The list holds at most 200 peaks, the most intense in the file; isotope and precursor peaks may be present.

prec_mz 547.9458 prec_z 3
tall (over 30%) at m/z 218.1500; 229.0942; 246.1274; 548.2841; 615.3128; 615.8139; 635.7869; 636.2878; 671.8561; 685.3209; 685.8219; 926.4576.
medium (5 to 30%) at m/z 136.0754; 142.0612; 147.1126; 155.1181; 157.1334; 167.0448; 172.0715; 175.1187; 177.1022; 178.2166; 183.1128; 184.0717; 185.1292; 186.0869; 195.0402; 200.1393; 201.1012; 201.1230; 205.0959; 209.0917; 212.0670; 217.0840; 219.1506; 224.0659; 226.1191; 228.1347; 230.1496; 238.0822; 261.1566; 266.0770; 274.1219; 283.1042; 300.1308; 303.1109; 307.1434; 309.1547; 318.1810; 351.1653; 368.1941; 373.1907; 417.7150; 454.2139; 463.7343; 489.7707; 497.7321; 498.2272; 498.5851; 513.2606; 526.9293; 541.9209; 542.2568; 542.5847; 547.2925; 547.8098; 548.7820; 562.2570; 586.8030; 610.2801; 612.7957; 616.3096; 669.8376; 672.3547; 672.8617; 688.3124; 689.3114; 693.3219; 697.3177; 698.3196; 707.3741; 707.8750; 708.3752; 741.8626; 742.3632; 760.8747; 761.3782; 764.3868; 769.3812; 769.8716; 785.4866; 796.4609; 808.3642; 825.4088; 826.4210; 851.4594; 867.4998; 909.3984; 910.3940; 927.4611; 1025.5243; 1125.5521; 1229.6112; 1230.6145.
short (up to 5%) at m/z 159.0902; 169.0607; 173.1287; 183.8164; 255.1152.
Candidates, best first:
1) NNALGFVTKSYNDAK | high, 99%
Modified residues: none
Molecular formula: C72H112N20O24
Matched intensity: 36%
Cleavages seen: 12 of 14
Order taken from the database: Y11-D13
Peaks accounted for:
mz,ion
136.0754,Y immonium
147.1126,y1
200.1393,y2-H2O
201.1012,a2
201.1230,y2-NH3
212.0670,b2-NH3
218.1500,y2
219.1506,y2 M+1
229.0942,b2
283.1042,b3-NH3
300.1308,b3
318.1810,LGF internal
463.7343,y8(2+)
513.2606,y9(2+)
586.8030,y10(2+)
610.2801,y5
615.3128,y11(2+)
615.8139,y11(2+) M+1
671.8561,y12(2+)
672.3547,y12(2+) M+1
672.8617,y12(2+) M+2
697.3177,y6
698.3196,y6 M+1
707.3741,y13(2+)
707.8750,y13(2+) M+1
708.3752,y13(2+) M+2
764.3868,y14(2+)
825.4088,y7
926.4576,y8
927.4611,y8 M+1
1025.5243,y9
1229.6112,y11
1230.6145,y11 M+1

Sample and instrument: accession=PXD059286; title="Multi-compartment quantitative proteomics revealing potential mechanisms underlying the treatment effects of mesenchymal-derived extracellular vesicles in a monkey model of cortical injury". Sample organism: Macaca mulatta. Sample conditions: material: depleted plasma; health: cortical injury of primary motor cortex; time: 14 days after injury (before second infusion). The proteins underwent trypsin digestion. Instrument: Orbitrap Fusion Lumos; fragmentation: HCD.